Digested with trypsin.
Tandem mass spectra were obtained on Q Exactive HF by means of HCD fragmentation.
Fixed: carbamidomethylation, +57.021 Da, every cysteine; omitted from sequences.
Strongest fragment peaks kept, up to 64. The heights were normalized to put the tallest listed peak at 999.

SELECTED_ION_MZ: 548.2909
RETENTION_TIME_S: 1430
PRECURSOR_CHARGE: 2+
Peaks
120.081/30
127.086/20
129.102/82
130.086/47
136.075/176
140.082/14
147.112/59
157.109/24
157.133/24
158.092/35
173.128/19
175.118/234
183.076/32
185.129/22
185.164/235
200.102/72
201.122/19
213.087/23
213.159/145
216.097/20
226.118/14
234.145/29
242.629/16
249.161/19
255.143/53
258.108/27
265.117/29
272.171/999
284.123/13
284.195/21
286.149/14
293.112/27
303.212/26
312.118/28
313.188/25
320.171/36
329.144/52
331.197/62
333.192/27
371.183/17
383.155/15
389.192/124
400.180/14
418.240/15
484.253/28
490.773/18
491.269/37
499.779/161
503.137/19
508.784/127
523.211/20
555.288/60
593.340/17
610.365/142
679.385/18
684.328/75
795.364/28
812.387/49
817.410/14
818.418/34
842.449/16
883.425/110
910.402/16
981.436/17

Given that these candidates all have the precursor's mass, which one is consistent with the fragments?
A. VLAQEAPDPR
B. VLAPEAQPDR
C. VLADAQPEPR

Answer A: VLAQEAPDPR. How many b and y ions match? 9 for A, 5 for B and 6 for C.

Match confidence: almost certain, 99%
Peak identities: 157.109 (y1-18); 157.133 (int(LA-28)); 158.092 (y1-17); 175.118 (y1); 185.129 (int(LA)); 185.164 (a2); 200.102 (int(AQ)); 213.087 (int(PD)); 213.159 (b2); 255.143 (y2-17); 258.108 (int(QE)); 272.171 (y2); 284.123 (int(APD)); 284.195 (b3); 313.188 (int(LAQ)); 329.144 (int(AQE)); 400.180 (int(AQEA)); 484.253 (y4); 555.288 (y5); 684.328 (y6); 795.364 (y7-17); 812.387 (y7); 883.425 (y8)